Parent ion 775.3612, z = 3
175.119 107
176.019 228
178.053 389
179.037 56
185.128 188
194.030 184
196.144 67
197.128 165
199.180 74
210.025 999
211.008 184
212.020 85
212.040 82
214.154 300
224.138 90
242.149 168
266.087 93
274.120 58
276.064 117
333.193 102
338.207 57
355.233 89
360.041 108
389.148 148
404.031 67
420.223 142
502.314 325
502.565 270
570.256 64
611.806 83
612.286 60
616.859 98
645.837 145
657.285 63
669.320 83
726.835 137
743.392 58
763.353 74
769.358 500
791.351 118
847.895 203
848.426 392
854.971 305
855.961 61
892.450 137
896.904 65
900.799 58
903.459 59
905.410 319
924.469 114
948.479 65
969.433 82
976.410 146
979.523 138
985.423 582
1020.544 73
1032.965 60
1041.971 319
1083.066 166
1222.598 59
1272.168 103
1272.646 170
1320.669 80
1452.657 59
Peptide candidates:
  QLIC(+57.02)DLEDDSDKSQEKSWK (prob. 99%)
Chemical formula: C97H154N26O38S; Error: -0.9 ppm; Explained intensity: 41%; Bonds covered: 12 of 18; Precursor neutral mass: 2323.062 Da; Order not shown by the fragments: Q1-L2, S10-D11, S13-K16, W18-K19
Fragment ions:
175.119 107 n/a
176.019 228 n/a
178.053 389 n/a
179.037 56 n/a
185.128 188 n/a
194.030 184 n/a
196.144 67 n/a
197.128 165 n/a
199.180 74 n/a
210.025 999 n/a
211.008 184 n/a
212.020 85 n/a
212.040 82 n/a
214.154 300 a2
224.138 90 b2-18
242.149 168 b2
266.087 93 n/a
274.120 58 n/a
276.064 117 n/a
333.193 102 y2
338.207 57 b3-17
355.233 89 b3
360.041 108 n/a
389.148 148 internal-IC(+57.02)D
404.031 67 n/a
420.223 142 y3
502.314 325 n/a
502.565 270 n/a
570.256 64 n/a
611.806 83 y10^2+
612.286 60 b5-18
616.859 98 n/a
645.837 145 n/a
657.285 63 y16^3+
669.320 83 y11^2+
726.835 137 y12^2+
743.392 58 n/a
763.353 74 n/a
769.358 500 precursor-18^3+
791.351 118 y13^2+
847.895 203 y14^2+
848.426 392 n/a
854.971 305 n/a
855.961 61 n/a
892.450 137 y7
896.904 65 y15-17^2+
900.799 58 n/a
903.459 59 n/a
905.410 319 y15^2+
924.469 114 n/a
948.479 65 n/a
969.433 82 b8-18
976.410 146 y16-18^2+
979.523 138 n/a
985.423 582 y16^2+
1020.544 73 y8
1032.965 60 y17-18^2+
1041.971 319 y17^2+
1083.066 166 n/a
1222.598 59 y10
1272.168 103 n/a
1272.646 170 n/a
1320.669 80 n/a
1452.657 59 y12

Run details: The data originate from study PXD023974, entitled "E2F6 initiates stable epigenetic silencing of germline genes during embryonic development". Source organism: Mus musculus. The instrument was Q Exactive Plus.